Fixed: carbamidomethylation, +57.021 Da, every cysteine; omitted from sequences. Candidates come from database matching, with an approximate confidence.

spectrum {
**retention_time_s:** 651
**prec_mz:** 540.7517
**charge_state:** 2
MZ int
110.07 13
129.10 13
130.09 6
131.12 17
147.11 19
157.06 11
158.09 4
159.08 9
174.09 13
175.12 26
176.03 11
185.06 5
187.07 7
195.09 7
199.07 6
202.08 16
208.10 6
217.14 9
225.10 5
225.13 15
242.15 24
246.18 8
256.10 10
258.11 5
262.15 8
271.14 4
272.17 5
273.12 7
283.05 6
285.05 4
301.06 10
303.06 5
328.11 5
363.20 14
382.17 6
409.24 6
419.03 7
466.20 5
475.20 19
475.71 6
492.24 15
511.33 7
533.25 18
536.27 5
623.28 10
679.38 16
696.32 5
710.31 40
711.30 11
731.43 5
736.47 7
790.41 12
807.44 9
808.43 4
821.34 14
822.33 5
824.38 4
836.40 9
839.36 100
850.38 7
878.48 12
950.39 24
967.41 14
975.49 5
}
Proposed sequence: LQESMETSR
Match confidence: 99%
Competing matches: n/a
Modifications: none
Precursor error: -2.7 ppm
Matched intensity: 45%
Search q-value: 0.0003
Protein: Double-strand-break repair protein rad21 homolog (RAD21, Q3SWX9)
Residues: 451-459
Organism: Bos taurus
Neutral mass: 1079.489 Da
Fragment matches:
175.12  y(1)
262.15  y(2)
363.20  y(3)
492.24  y(4)
623.28  y(5)
710.31  y(6)
839.36  y(7)
967.41  y(8)
242.15  b(2)
158.09  y(1)-NH3
821.34  y(7)-H2O
822.33  y(7)-NH3
950.39  y(8)-NH3
475.20  y(8)-H2O^2
225.13  b(2)-NH3

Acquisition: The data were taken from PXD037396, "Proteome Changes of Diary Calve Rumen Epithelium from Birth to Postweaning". Biological source: Bos taurus. Recorded for this sample: strain: Holstein; material: rumen epithelium. The enzyme used for digestion was trypsin. Peptides were fragmented with HCD and the spectra were recorded on Q Exactive HF.